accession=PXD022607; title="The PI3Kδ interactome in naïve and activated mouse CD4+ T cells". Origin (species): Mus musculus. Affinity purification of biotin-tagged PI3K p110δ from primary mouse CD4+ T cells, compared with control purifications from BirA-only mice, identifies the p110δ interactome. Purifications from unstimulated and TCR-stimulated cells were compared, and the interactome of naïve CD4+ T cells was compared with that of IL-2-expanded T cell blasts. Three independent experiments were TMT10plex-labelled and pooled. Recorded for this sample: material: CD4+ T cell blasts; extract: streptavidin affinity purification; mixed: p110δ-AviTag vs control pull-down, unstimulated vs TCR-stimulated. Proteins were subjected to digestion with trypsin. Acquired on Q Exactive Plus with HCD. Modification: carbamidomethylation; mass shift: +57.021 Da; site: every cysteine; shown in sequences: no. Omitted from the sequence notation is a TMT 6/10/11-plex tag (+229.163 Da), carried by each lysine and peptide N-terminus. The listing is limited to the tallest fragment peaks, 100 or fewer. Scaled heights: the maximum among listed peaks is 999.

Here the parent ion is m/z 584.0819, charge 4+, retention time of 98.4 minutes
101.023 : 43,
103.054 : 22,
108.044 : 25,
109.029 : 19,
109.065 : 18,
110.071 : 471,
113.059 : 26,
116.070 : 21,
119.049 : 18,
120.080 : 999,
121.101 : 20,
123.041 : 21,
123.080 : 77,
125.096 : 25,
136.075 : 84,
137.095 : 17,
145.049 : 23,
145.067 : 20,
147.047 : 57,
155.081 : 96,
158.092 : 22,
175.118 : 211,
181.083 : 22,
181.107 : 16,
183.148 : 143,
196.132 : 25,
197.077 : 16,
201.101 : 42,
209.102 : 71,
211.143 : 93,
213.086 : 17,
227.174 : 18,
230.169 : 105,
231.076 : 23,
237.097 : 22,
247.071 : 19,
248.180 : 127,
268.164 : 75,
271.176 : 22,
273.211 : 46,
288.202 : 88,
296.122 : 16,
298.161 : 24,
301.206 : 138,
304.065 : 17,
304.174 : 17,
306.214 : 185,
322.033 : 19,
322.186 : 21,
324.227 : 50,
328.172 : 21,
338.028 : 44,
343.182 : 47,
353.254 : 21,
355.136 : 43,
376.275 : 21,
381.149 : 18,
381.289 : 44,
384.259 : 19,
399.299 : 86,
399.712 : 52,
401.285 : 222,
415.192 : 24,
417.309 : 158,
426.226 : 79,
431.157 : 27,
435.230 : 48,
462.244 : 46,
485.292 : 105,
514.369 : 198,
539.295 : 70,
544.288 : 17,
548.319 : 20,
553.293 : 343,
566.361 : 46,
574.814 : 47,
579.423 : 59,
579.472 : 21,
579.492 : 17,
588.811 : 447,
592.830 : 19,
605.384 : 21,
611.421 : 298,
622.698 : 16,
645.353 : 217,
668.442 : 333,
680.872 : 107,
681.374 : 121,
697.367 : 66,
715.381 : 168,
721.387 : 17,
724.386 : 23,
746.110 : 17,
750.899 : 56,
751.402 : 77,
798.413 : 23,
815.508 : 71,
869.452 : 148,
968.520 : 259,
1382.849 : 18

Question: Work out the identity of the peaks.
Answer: H immonium = 110.071, F immonium = 120.080, int GP = 155.081, y(1)-NH3 = 158.092, y(1) = 175.118, int HA-CO = 181.107, int PL-CO = 183.148, int HA = 209.102, int PL = 211.143, int PD = 213.086, int LL = 227.174, whole tag = 230.169, int GPL = 268.164, y(2)-NH3 = 271.176, a(1) = 273.211, y(2) = 288.202, b(1) = 301.206, y(5) 2+ = 306.214, int HAL = 322.186, int PLL = 324.227, y(3)-NH3 = 384.259, y(3) = 401.285, b(3) = 485.292, y(4) = 514.369, b(9)-H2O 2+ = 544.288, b(9) 2+ = 553.293, b(10) 2+ = 588.811, y(5) = 611.421, b(11) 2+ = 645.353, y(6) = 668.442, b(12) 2+ = 680.872, b(12) 2+ 13C = 681.374, b(5) = 697.367, b(13)-H2O 2+ = 715.381, b(13) 2+ = 724.386, b(14)-H2O 2+ = 750.899, b(14)-H2O 2+ 13C = 751.402, b(6) = 798.413, y(7) = 815.508, b(7) = 869.452, b(8) = 968.520

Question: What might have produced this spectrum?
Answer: APSPDTAVHALASAFGPLLLR, probability 99%